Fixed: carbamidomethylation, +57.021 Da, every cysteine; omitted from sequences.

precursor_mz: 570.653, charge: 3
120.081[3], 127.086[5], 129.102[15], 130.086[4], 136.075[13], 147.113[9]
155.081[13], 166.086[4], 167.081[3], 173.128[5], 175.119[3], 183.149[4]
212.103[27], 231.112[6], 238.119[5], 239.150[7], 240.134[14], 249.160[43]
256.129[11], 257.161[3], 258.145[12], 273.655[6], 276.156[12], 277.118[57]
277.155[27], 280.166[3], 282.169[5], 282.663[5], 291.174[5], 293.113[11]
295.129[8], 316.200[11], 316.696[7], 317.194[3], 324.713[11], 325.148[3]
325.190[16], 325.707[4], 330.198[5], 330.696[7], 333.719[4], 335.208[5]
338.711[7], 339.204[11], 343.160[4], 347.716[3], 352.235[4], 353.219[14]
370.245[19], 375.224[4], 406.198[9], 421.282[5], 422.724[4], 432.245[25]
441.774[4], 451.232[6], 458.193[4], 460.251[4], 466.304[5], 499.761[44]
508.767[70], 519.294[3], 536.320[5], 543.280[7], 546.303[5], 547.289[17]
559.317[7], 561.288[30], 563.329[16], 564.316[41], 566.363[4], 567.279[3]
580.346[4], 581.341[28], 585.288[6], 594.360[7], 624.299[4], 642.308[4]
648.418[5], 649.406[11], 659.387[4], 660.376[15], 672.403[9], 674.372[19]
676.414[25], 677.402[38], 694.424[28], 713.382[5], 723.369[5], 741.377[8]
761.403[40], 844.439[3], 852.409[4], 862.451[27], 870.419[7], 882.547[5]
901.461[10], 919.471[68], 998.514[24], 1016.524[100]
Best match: QKLPNLPGTSIEGVEK
Estimated probability: 99%
Competing matches: none in contention
Modified residues: none; Formula: C75H128N20O25; Calculated mass: 1708.9359 Da; Explained intensity: 68%; Bond coverage: 13 of 15; Order taken from the database: Q1-K2, P4-N5
Ions assigned: 1016.52 -> y10 | 508.77 -> y10²⁺ | 919.47 -> y9 | 499.76 -> y10-H2O²⁺ | 564.32 -> b5-NH3 | 761.40 -> y7 | 677.40 -> b6-NH3 | 561.29 -> y5 | 581.34 -> b5 | 694.42 -> b6 | 212.10 -> int(PN) | 862.45 -> y8 | 432.25 -> y4 | 676.41 -> b6-H2O | 998.51 -> y10-H2O | 674.37 -> y6 | 370.25 -> b3 | 325.19 -> int(LPN) | 563.33 -> b5-H2O | 129.10 -> y1-H2O | 353.22 -> b3-NH3 | 240.13 -> b2-NH3 | 155.08 -> int(PG) | 276.16 -> y2 | 258.15 -> y2-H2O | 339.20 -> b6-NH3²⁺ | 256.13 -> int(PGT) | 901.46 -> y9-H2O | 147.11 -> y1 | 239.15 -> b2-H2O | 338.71 -> b6-H2O²⁺ | 543.28 -> y5-H2O | 451.23 -> y9-H2O²⁺ | 585.29 -> int(PGTSIE) | 282.66 -> b5-NH3²⁺ | 127.09 -> int(PG-CO) | 238.12 -> int(PGT-H2O) | 291.17 -> b5²⁺ | 282.17 -> b5-H2O²⁺ | 352.24 -> b3-H2O | 130.09 -> y1-NH3 | 422.72 -> y8-H2O²⁺ | 343.16 -> int(PGTS) | 375.22 -> y3 | 844.44 -> y8-H2O | 120.08 -> b2-H2O²⁺ | 347.72 -> b6²⁺ | 257.16 -> b2

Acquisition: The sample comes from Lathyrus oleraceus. Sample conditions: material: chloroplast membrane fraction; extract: sucrose gradient membrane fraction, in-gel tryptic digest. Digest: trypsin. Note that the instrument was Orbitrap Eclipse.